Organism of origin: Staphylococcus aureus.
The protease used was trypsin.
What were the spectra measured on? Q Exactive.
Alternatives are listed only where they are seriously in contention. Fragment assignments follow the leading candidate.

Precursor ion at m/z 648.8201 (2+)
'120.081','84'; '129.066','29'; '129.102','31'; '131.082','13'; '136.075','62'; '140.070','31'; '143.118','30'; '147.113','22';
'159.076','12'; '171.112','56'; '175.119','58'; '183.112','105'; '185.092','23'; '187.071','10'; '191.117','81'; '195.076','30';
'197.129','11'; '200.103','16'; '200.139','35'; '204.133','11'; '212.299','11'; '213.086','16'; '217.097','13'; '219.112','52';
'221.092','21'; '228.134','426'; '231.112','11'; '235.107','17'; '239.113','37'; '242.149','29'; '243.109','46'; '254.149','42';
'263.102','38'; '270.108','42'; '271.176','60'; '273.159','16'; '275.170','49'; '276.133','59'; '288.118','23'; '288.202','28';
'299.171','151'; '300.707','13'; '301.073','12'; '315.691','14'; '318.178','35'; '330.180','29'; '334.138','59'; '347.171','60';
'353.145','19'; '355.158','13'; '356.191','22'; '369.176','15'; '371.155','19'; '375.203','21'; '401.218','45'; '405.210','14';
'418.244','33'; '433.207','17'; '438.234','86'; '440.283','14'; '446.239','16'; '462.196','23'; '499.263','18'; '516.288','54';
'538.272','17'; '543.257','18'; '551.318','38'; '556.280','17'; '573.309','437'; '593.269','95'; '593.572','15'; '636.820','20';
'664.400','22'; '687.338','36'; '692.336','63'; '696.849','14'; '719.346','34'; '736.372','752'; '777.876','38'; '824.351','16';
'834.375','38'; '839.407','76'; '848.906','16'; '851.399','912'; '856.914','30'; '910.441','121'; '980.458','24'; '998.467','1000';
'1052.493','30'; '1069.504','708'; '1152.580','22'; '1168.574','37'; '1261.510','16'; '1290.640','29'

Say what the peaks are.
- 120.08: immonium F
- 129.07: b2
- 136.08: immonium Y
- 143.12: int. AV-CO
- 171.11: int. AV
- 175.12: y1
- 191.12: int. AF-CO
- 200.14: a3
- 219.11: int. AF
- 221.09: int. YG
- 228.13: b3
- 235.11: int. FD-CO
- 242.15: int. AVA
- 263.10: int. FD
- 271.18: y2-NH3
- 288.20: y2
- 299.17: b4
- 318.18: int. VAF
- 334.14: int. AFD
- 418.24: a5
- 433.21: int. VAFD
- 446.24: b5
- 499.26: y4-NH3
- 516.29: y4
- 543.26: b6-H2O
- 556.28: y5-NH3
- 573.31: y5
- 719.35: y6-NH3
- 736.37: y6
- 834.38: y7-NH3
- 851.40: y7
- 980.46: y8-H2O
- 998.47: y8
- 1069.50: y9
- 1168.57: y10

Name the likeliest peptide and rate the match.
1. GAVAFDYGNNIR (prob. 0.99)

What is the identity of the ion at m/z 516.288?
The peak at m/z 516.288 belongs to y4, i.e. the last 4 residues (NNIR), charge 1+.